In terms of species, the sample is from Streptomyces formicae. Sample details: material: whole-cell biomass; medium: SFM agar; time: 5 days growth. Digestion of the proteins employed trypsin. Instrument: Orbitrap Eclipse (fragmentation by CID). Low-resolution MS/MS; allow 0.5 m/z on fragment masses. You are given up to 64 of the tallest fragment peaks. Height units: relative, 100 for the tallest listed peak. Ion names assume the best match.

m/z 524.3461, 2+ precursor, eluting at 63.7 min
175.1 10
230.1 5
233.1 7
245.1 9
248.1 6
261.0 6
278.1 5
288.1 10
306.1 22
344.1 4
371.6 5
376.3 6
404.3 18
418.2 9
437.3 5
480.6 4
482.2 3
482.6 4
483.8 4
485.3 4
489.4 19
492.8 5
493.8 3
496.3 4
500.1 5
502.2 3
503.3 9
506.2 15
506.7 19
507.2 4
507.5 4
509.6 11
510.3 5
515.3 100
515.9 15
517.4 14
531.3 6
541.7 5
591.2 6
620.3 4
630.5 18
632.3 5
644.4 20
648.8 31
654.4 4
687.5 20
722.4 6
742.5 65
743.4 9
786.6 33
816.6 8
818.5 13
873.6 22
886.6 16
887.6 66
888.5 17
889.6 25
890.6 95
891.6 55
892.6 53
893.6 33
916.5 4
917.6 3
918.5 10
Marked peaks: y1 +R (175.1); y4 +GVS (418.2); y5 +L (531.3); y6 +L (644.4); b1 +[+304.2071]-V (404.3); b2 +L (517.4); b3 +L (630.5); b4 +G (687.5); b5 +V (786.6); b6 +S (873.6); y2-NH3 (245.1); y3-NH3 (344.1); a1 (376.3); a2 (489.4); p-H2O²⁺ (515.3)
Best candidate: [+304.2071]-VLLGVSR
ID confidence: 0.99
Close rivals: nothing close
Molecular formula: C41[13C]7H87N11[15N]2O12
Calculated mass: 1046.6773 Da
Intensity explained: 30%
Bonds covered: 6 of 6
Precursor neutral mass: 1046.678 Da